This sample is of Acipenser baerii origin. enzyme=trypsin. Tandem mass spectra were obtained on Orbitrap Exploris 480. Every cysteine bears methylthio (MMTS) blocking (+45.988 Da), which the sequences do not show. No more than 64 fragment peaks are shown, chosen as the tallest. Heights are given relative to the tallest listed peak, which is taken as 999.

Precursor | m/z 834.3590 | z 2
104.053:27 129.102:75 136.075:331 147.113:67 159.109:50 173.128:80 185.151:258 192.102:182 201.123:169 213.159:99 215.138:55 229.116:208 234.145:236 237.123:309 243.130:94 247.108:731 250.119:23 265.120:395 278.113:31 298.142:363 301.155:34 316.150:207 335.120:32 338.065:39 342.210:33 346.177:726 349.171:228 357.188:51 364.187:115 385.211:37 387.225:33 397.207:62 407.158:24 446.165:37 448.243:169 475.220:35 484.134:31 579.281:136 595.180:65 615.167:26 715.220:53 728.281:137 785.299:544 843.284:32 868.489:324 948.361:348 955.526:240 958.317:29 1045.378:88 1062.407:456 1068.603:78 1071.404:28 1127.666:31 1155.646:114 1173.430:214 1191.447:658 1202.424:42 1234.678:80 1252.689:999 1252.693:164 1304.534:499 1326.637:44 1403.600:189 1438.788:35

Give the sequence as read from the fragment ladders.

A precursor at m/z 834.3590 with charge 2+ means a neutral mass of 1666.703 Da.

Series: y; read from: C-terminus; start: water plus a proton (19.018):
y1 147.113: +128.095 = K
y2 234.145: +87.032 = S
y3 349.171: +115.026 = D
y4 448.243: +99.072 = V
y5 579.281: +131.038 = M
y6 728.281: +149.000 = C(+45.99)
y7 785.299: +57.018 = G
y8 948.361: +163.062 = Y
y9 1062.407: +114.046 = N
y10 1191.447: +129.040 = E
y11 1304.534: +113.087 = L/I
y12 1403.600: +99.066 = V
Going from the last y ion to the whole peptide (MH+): 264.11 = a gap consistent with T + Y

b fragments, read from the N-terminus, starting with one proton (1.007):
b2 265.120: +264.113 = a gap consistent with T + Y
b3 364.187: +99.067 = V

Putting the steps together: (264.113 Da)VLENYGCMVDSK. This is not a full sequence. Any L could be I.

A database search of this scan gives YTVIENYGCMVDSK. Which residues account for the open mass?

YT weighs 264.111, for the gap of 264.113.
Its calculated mass is 1666.704 Da, and the precursor gives 1666.703.

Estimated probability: 0.99
Assignments: 104.053 (imm(M)), 129.102 (y1-H2O), 136.075 (imm(Y)), 147.113 (y1), 173.128 (internal TV-CO), 201.123 (internal TV), 213.159 (internal VI), 234.145 (y2), 237.123 (a2), 247.108 (b2-H2O), 250.119 (internal NY-CO), 265.120 (b2), 278.113 (internal NY), 338.065 (internal GCM), 346.177 (b3-H2O), 349.171 (y3), 364.187 (b3), 407.158 (internal ENY), 448.243 (y4), 484.134 (internal NYGC), 579.281 (y5), 728.281 (y6), 785.299 (y7), 948.361 (y8), 1045.378 (y9-NH3), 1062.407 (y9), 1173.430 (y10-H2O), 1191.447 (y10), 1304.534 (y11), 1403.600 (y12)